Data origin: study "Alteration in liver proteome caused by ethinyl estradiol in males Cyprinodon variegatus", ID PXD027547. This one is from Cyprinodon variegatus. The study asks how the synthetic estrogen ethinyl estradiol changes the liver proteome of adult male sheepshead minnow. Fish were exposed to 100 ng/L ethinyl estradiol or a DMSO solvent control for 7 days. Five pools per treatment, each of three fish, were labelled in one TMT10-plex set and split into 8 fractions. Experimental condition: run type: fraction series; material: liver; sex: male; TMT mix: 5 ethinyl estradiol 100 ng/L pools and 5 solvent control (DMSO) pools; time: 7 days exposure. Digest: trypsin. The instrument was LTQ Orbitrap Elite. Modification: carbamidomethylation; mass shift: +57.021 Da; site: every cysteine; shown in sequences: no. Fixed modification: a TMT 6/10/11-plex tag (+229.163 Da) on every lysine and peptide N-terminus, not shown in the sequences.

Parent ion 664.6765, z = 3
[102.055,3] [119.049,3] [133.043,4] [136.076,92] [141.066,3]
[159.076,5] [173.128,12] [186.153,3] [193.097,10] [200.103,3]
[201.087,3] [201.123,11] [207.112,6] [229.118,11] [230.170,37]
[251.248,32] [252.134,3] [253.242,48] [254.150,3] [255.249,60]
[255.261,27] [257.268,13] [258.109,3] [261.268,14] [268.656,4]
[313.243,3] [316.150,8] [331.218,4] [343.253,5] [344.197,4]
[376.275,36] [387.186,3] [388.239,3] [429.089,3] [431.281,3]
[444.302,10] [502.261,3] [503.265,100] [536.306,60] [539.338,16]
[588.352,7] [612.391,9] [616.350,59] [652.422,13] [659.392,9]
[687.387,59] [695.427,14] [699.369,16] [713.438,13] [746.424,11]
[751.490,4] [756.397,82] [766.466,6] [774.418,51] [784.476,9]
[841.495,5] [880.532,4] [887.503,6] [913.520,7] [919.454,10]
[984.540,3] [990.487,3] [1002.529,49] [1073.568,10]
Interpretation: TGDIASLDAYGYCK
Certainty: confident, 99%
PTMs: only the fixed ones; Elemental formula: C82[13C]8H140N18[15N]2O28S; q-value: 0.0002; Source protein: Medium-chain acyl-CoA ligase ACSF2, mitochondrial (A0A3Q2E2I4); Location: 486-499; Stretches of unproven order: none
Fragment assignments: 376.275 (y(1)) | 536.306 (y(2)) | 268.656 (y(2)++) | 699.369 (y(3)) | 756.397 (y(4)) | 919.454 (y(5)) | 990.487 (y(6)) | 331.218 (b(1)) | 388.239 (b(2)) | 503.265 (b(3)) | 616.350 (b(4)) | 687.387 (b(5)) | 774.418 (b(6)) | 887.503 (b(7)) | 1002.529 (b(8)) | 1073.568 (b(9)) | 588.352 (a(4)) | 659.392 (a(5)) | 746.424 (a(6)) | 141.066 (internal AS-H2O) | 159.076 (internal AS) | 173.128 (internal SL-CO) | 201.123 (internal SL) | 229.118 (internal DI) | 316.150 (internal SLD) | 387.186 (internal DIAS) | 133.043 (imm C(cam)) | 136.076 (imm Y) | 230.170 (intact tag)
Probable second peptide in the scan: LTPATAEAQEVIYK (3+), giving 444.302 (b(2)) | 539.338 (y(2)) | 612.391 (b(4)) | 652.422 (y(3)) | 713.438 (b(5)) | 751.490 (y(4)) | 784.476 (b(6)) | 880.532 (y(5)) | 913.520 (b(7))